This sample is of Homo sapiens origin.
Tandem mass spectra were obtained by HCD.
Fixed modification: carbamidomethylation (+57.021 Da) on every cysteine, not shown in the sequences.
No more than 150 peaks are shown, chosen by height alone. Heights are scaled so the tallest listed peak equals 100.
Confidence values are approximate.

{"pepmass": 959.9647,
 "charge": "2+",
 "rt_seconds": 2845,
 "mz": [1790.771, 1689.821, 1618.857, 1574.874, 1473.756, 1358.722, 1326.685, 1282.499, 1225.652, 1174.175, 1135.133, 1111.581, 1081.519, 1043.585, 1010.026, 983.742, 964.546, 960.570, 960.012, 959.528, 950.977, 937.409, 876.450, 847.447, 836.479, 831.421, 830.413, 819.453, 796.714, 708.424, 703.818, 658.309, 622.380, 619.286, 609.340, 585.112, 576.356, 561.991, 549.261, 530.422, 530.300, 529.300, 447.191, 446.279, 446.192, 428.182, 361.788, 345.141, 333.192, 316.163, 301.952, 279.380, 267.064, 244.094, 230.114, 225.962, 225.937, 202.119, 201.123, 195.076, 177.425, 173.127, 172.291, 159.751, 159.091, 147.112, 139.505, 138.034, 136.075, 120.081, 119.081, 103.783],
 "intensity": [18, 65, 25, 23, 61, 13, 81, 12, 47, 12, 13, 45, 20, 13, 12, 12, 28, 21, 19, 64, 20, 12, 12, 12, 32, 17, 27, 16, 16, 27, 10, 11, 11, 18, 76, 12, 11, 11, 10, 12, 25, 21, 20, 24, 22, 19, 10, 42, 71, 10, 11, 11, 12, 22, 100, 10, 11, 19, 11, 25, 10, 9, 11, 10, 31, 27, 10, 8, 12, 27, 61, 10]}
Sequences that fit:
1) TQDTFTNFQQVYLWK | firm
PTMs: none
Calculated mass: 1917.9261 Da
Mass error: -5.9 ppm
Bond coverage: 11 of 14
Source protein: Thyroglobulin (TG, P01266)
Taxon: Homo sapiens
Ions assigned: {"147.112": "y1", "333.192": "y2", "446.279": "y3", "609.340": "y4", "836.479": "y6", "1111.581": "y8", "1225.652": "y9", "1326.685": "y10", "1473.756": "y11", "1689.821": "y13", "230.114": "b2", "345.141": "b3", "446.192": "b4", "316.163": "y2-NH3", "819.453": "y6-NH3", "428.182": "b4-H2O", "937.409": "b8-H2O", "202.119": "a2", "950.977": "parent-H2O^2+", "244.094": "internal QD", "120.081": "imm. F", "136.075": "imm. Y", "159.091": "imm. W"}